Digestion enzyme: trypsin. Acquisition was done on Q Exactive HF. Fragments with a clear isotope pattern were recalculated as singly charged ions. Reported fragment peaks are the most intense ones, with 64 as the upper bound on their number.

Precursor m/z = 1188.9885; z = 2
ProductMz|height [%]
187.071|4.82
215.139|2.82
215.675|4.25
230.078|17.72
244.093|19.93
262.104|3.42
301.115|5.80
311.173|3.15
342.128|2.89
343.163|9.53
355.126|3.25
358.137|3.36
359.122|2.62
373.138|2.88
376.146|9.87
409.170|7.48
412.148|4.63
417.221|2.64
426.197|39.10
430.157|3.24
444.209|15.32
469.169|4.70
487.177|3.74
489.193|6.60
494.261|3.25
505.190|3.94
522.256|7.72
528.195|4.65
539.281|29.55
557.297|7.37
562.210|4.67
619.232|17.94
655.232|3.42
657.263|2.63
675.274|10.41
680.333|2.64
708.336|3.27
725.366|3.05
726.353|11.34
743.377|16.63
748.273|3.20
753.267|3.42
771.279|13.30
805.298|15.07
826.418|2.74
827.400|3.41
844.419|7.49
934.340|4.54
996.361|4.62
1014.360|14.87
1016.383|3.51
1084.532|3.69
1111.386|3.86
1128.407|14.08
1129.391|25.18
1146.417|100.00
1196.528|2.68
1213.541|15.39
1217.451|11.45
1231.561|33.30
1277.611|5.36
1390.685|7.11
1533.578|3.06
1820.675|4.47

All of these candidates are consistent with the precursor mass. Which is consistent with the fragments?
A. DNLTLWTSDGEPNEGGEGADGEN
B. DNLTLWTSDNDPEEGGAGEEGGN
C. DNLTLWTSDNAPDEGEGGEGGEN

C, peptide DNLTLWTSDNAPDEGEGGEGGEN.

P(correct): 0.99
Explained peaks:
internal EG	187.071
internal LT	215.139
b2+	230.078
y2-H2O+	244.093
y2+	262.104
y3-H2O+	301.115
internal PDE	342.128
b3+	343.163
y4-H2O+	358.137
y4-NH3+	359.122
internal EGEG	373.138
y4+	376.146
b4-H2O+	426.197
b4+	444.209
y5-H2O+	487.177
y5+	505.190
internal PDEGE	528.195
b5-H2O+	539.281
b5+	557.297
y6+	562.210
y7+	619.232
b6-H2O+	725.366
b6-NH3+	726.353
b6+	743.377
y8+	748.273
y9+	805.298
b7-H2O+	826.418
b7-NH3+	827.400
b7+	844.419
y10+	934.340
y12-H2O+	1128.407
y12-NH3+	1129.391
y12+	1146.417
b11-H2O+	1213.541
y13+	1217.451
b11+	1231.561
y16+	1533.578
y18+	1820.675